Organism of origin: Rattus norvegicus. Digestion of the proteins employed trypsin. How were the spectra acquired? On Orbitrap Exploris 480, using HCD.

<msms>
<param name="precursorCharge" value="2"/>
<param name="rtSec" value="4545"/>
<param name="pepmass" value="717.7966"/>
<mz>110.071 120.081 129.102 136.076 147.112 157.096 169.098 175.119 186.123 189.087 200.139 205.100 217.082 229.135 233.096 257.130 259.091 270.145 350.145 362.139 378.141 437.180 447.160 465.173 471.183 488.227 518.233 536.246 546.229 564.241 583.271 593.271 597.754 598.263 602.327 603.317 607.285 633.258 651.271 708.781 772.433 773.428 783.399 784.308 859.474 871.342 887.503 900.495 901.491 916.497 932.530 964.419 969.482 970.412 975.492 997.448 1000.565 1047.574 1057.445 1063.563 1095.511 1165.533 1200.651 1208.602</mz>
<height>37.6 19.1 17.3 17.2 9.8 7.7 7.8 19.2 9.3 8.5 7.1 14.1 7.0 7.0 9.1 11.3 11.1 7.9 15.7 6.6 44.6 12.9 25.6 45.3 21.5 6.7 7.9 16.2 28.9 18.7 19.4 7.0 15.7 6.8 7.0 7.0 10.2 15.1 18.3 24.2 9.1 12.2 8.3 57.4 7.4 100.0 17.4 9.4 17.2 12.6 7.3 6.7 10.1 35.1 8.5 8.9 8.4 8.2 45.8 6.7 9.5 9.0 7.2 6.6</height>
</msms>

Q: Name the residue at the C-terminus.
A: That is arginine (R).

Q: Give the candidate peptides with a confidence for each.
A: [Gln->pyro-Glu]-QEHSVSPTDFC[Methylthio]R (confidence 0.99)

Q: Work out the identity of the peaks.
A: 110.071 imm H | 120.081 imm F | 175.119 y1 | 189.087 internal TD-CO | 217.082 internal TD | 350.145 a3 | 378.141 b3 | 437.180 a4 | 447.160 b4-H2O | 465.173 b4 | 471.183 y3 | 536.246 a5 | 546.229 b5-H2O | 564.241 b5 | 597.754 y10^2 | 633.258 b6-H2O | 651.271 b6 | 708.781 parent-H2O^2 | 784.308 y6 | 871.342 y7 | 970.412 y8 | 1057.445 y9
Probable second peptide in the scan: TMEAVQGLLEQGR, 2+, precursor 716.38. Ions: 233.096 b2 | 362.139 b3 | 602.327 y5 | 772.433 y7 | 900.495 y8